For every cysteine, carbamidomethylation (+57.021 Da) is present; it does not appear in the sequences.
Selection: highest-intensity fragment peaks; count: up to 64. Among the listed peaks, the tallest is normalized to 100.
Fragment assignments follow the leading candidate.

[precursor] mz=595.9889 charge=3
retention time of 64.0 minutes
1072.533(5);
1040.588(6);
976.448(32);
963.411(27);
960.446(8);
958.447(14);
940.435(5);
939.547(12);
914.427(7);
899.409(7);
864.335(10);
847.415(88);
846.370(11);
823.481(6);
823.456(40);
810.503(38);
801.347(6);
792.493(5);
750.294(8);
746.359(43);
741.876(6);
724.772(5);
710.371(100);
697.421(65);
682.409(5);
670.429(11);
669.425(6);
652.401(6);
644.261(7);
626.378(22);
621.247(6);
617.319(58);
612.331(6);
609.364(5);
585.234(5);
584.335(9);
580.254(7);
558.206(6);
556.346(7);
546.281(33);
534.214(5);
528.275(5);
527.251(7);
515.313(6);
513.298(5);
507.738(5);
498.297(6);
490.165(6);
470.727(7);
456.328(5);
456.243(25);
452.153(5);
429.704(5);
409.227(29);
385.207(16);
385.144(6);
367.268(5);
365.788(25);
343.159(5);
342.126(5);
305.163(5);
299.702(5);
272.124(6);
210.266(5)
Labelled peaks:
272.124  int AEA
385.207  int AEAL
513.298  b5
528.275  y4-H2O
546.281  y4
609.364  b6-NH3
612.331  b12-NH3(2+)
617.319  y5
626.378  b6
669.425  a7
697.421  b7
746.359  y6
792.493  b8-H2O
810.503  b8
847.415  y7
939.547  b9
958.447  y8-H2O
976.448  y8
1040.588  b10
Candidates, best first:
1. LKAEALAIETEAELER (confidence 99%)
Share of listed intensity explained: 49%; Backbone bonds with an ion: 8 of 15; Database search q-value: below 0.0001; Source protein: Major vault protein (MVP, Q3SYU9); Location: 746-761; Taxon: Bos taurus; Residues whose order the peaks leave open: L1-A5, E13-R16

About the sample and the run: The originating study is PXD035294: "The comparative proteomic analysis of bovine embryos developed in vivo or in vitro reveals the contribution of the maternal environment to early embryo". Species of origin: Bos taurus. Experimental condition: material: pool of 4 embryos; time: 8-12 cell stage. Protease used: trypsin. Acquisition was done on timsTOF.